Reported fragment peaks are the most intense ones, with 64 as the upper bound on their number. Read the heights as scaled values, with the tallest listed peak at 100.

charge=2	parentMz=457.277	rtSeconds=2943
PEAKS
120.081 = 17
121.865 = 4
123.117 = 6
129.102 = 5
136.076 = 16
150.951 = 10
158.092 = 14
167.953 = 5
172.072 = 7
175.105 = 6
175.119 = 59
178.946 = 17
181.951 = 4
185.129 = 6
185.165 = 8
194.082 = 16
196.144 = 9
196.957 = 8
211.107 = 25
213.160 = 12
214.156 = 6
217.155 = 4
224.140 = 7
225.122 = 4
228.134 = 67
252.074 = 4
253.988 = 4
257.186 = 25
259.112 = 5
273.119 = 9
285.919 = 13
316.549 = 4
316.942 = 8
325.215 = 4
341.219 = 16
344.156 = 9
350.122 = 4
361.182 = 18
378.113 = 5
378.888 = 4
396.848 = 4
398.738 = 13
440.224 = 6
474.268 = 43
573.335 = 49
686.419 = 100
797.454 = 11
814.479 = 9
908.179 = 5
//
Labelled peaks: y6 686.42; b2 228.13; y1 175.12; y5 573.34; y4 474.27; b2-NH3 211.11; y3 361.18; b3 341.22; y1-NH3 158.09; y7-H2O²⁺ 398.74; internal-LV 213.16; y7-NH3 797.45; y2-NH3 273.12; y3-NH3 344.16; y7 814.48; internal-LV-CO 185.17; internal-LA 185.13
Proposed peptide: VQLVLADR
How sure: confident, 99%
Modifications: none; Molecular formula: C40H72N12O12; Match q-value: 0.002; Neutral mass: 912.539 Da

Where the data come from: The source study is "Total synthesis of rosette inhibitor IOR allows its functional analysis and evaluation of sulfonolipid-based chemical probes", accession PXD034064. Digestion enzyme: trypsin.